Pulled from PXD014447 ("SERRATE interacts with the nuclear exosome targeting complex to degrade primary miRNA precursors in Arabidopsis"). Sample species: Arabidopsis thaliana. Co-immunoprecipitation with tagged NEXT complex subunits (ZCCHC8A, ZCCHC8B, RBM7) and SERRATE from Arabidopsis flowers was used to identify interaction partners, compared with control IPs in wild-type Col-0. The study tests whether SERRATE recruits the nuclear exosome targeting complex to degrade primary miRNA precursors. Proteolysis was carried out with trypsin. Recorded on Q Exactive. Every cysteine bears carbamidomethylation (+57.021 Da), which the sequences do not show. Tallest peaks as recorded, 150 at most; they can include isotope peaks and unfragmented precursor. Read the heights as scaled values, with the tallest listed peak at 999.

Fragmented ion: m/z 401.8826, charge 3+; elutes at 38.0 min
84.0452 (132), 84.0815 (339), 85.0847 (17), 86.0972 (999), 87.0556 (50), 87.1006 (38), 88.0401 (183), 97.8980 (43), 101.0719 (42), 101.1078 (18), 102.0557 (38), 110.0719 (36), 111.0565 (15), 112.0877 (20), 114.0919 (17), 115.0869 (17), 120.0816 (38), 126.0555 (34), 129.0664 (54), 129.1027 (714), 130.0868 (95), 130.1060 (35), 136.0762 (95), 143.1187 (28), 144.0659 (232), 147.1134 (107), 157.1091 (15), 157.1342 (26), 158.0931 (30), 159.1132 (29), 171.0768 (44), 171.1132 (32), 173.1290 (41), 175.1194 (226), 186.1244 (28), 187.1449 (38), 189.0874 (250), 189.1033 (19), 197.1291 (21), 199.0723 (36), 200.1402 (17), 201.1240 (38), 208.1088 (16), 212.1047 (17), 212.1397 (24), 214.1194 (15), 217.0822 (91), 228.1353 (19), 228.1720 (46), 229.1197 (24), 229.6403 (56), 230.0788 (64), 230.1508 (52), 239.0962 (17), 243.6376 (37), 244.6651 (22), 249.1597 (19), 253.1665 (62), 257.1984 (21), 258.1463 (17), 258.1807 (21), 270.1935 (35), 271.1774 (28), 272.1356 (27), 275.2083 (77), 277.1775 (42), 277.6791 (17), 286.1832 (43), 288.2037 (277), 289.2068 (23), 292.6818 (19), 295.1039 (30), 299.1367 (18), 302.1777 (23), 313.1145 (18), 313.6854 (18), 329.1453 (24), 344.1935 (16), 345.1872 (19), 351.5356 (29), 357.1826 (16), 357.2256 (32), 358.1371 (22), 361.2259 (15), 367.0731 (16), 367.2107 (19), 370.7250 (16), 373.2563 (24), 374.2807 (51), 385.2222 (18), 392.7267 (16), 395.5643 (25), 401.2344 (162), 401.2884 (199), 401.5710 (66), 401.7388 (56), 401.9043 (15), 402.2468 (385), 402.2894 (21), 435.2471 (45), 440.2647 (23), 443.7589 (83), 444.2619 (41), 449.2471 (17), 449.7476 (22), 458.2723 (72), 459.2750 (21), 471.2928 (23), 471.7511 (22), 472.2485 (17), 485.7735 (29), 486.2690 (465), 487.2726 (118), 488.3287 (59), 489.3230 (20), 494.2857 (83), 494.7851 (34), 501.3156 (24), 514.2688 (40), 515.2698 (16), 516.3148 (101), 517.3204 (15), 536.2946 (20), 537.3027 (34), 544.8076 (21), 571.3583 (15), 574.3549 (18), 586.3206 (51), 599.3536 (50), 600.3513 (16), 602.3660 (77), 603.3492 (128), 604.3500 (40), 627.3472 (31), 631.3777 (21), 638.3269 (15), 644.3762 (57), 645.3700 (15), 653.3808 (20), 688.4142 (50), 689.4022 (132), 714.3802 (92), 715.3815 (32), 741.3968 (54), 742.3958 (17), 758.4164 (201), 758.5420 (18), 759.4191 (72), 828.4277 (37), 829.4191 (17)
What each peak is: 84.05 [immonium Q-NH3], 84.08 [immonium K-NH3], 85.08 [immonium K-NH3 isotope], 86.10 [immonium L/I], 87.06 [immonium N], 87.10 [immonium L/I isotope], 88.04 [a1], 101.07 [immonium Q], 101.11 [immonium K], 112.09 [immonium R-NH3], 157.11 [y1-H2O], 158.09 [y1-NH3], 175.12 [y1], 189.09 [a2], 199.07 [b2-H2O], 217.08 [b2], 271.18 [y2-NH3], 288.20 [y2], 289.21 [y2 isotope], 313.69 [y5-H2O^2+], 344.19 [internal-TKN], 358.14 [internal-NQD], 435.25 [y7-NH3^2+], 443.76 [y7^2+], 444.26 [y7^2+ isotope], 472.25 [internal-TKNQ], 485.77 [y8-NH3^2+], 494.29 [y8^2+], 494.79 [y8^2+ isotope], 516.31 [y4], 517.32 [y4 isotope], 536.29 [y9-NH3^2+], 544.81 [y9^2+], 627.35 [y5-NH3], 644.38 [y5], 741.40 [y6-NH3], 742.40 [y6-NH3 isotope], 758.42 [y6], 759.42 [y6 isotope]
Candidate: DTTKNQDILR, probability 50%; DTTKNQDLLR, probability 50%
Probably mixed in: LRSEIDNVKK, charge 3, m/z 401.23; its peaks: 147.11 [y1], 270.19 [b2], 275.21 [y2], 357.23 [b3], 486.27 [b4], 599.35 [b5], 603.35 [y5], 714.38 [b6], 828.43 [b7]